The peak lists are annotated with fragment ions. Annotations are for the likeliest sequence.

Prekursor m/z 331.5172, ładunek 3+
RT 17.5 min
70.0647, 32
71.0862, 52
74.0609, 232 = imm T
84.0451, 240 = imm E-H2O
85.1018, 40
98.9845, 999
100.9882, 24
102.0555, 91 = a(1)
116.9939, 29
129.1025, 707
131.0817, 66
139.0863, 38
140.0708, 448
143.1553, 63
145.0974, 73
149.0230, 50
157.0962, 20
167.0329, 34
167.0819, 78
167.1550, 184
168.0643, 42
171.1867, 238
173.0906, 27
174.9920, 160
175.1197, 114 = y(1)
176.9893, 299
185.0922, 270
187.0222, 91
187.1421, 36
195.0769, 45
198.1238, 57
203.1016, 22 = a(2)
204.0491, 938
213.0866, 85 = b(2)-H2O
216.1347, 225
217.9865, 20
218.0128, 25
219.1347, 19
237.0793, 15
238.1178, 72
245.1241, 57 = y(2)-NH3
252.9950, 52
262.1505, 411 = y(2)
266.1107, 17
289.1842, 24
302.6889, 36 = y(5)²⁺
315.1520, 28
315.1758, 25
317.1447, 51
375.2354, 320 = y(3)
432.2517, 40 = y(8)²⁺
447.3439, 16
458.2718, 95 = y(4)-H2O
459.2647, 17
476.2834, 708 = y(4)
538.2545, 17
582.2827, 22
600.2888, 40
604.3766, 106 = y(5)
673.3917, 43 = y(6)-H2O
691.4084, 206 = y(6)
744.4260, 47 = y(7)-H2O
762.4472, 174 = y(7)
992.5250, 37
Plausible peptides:
  ETASKTLSR (confidence 0.99)
Mods: none
Molecular formula: C40H73N13O16
Calculated monoisotopic mass: 991.5298 Da
Error: -0.1 ppm
Protein: E3 ubiquitin-protein ligase RNF213 (RNF213, Q63HN8)
Species: Homo sapiens
Residues whose order the peaks leave open: none

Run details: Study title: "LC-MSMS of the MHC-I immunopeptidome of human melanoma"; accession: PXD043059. Organism of origin: Homo sapiens. Conditions of this sample: extract: MHC class I immunoprecipitated peptides. The peptides were measured without protease digestion. Data acquired on orbitrap.